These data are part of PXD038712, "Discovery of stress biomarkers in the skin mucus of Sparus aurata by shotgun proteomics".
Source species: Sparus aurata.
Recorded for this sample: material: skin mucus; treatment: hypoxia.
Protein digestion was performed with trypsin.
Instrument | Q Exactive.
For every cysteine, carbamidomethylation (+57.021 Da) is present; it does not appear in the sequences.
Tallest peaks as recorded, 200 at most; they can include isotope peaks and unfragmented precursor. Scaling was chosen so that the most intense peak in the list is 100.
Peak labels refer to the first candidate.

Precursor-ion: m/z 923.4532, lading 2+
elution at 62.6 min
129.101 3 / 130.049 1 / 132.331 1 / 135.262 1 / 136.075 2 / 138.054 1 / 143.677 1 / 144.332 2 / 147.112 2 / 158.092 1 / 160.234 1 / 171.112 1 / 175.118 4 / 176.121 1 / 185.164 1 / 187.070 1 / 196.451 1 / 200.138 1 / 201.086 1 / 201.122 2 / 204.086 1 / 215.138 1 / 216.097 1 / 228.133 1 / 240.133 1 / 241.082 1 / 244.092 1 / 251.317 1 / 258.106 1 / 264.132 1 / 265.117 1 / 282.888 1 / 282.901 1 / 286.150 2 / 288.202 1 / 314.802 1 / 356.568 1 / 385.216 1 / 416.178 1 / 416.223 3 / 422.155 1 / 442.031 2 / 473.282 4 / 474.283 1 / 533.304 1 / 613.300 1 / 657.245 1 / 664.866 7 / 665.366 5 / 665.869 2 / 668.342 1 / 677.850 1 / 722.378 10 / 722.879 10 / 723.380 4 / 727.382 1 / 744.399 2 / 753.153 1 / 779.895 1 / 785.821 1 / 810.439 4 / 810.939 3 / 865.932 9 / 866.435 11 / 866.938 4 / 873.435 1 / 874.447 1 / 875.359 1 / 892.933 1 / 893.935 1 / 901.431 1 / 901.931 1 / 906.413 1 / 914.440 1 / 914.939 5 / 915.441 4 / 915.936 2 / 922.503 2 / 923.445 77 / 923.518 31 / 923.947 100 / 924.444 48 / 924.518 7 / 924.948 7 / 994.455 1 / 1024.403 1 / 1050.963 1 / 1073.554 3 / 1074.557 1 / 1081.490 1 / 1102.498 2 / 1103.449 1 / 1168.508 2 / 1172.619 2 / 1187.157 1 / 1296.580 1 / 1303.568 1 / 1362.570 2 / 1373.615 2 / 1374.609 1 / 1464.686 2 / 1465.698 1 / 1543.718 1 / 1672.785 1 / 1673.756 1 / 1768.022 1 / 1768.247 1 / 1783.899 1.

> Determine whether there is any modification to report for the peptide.
No, none.

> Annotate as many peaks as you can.
175.118,y1 +R
473.282,y4 +AVQ
744.399,y7 +AAE
873.435,y8 +E
1073.554,y10 +TV
1172.619,y11 +V
664.866,y12^2 +R
722.378,y13^2 +D
779.895,y14^2 +D
865.932,y16^2 +AT
187.070,b2 +DA
1102.498,b10
1373.615,b13 +AAE
1543.718,b15 +AV
158.092,y1-NH3
286.150,y2-NH3
385.216,y3-NH3
657.245,b6-NH3
914.440,precursor-H2O^2
914.939,precursor-NH3^2
923.445,precursor^2
171.112,int AV
200.138,int VQ-CO
201.086,int EA
201.122,int VT
228.133,int VQ
176.121,y1 isotope
474.283,y4 isotope
665.366,y12^2 isotope
665.869,y12^2 2nd isotope
722.879,y13^2 isotope
723.380,y13^2 2nd isotope
866.435,y16^2 isotope
866.938,y16^2 2nd isotope
915.441,precursor-NH3^2 isotope
915.936,precursor-NH3^2 2nd isotope
923.947,precursor^2 isotope
924.444,precursor^2 2nd isotope
924.948,precursor^2 3rd isotope
1074.557,y10 isotope
1374.609,b13 isotope

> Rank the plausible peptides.
1) DATDDRVTVEAAEAVQR - 99%

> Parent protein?
Isocitrate dehydrogenase [NADP] (IDH1, A0A671YFF8), residues 56 to 72.

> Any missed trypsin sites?
1 in total, after R6.